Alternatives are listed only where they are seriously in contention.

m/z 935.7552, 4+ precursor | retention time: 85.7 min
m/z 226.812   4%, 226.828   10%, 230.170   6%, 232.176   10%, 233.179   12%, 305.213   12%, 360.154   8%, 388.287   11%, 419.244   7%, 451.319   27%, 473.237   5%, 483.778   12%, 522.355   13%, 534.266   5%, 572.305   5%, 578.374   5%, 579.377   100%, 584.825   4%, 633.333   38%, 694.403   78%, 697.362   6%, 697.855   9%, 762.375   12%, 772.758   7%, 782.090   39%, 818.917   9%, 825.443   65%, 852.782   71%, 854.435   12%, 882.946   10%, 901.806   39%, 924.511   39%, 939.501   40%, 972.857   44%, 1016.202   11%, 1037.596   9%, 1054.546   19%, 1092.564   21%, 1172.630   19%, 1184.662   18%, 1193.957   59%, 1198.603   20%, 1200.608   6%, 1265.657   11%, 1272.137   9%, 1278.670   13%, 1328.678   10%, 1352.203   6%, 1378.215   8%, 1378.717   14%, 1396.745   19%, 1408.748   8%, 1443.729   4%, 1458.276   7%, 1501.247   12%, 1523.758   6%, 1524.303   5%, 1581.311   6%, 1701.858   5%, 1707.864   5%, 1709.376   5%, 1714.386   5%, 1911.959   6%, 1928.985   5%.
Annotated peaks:
- 451.319: y1
- 522.355: y2
- 579.377: y3
- 694.403: y4
- 825.443: y5
- 924.511: y6
- 1037.596: y7
- 1184.662: y8
- 1396.745: y10
- 697.362: b3
- 483.778: b5^2+
- 1265.657: b8
- 633.333: b8^2+
- 697.855: b9^2+
- 762.375: b10^2+
- 818.917: b11^2+
- 1707.864: b12
- 854.435: b12^2+
- 882.946: b13^2+
- 1911.959: b14
- 1172.630: b15^2+
- 782.090: b15^3+
- 1278.670: b17^2+
- 852.782: b17^3+
- 1352.203: b18^2+
- 901.806: b18^3+
- 1408.748: b19^2+
- 939.501: b19^3+
- 1458.276: b20^2+
- 1016.202: b21^3+
- 1581.311: b22^2+
- 1054.546: b22^3+
- 360.154: internal PDF
- 473.237: internal PDFI
- 572.305: internal PDFIV
- 305.213: tag ion
Putative IDs:
1) [+304.2071]-NMFIRPSDEELAGFK[+304.2071]PDFIVMN[+0.9840]GAK[+304.2071] (confidence 99%)
Modifications: a TMTpro tag on the N-terminus, a TMTpro tag on K15, deamidation on N22 and a TMTpro tag on K25 | Calculated monoisotopic mass: 3738.9935 Da | Mass error: -0.5 ppm | Backbone bonds with an ion: 18 of 24 | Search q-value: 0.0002 | Neutral mass: 3738.992 Da | Order taken from the database: N1-F3, I4-R5, P6-D8, P16-D17

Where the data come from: The proteins had been digested by trypsin. Acquired on Orbitrap Fusion Lumos.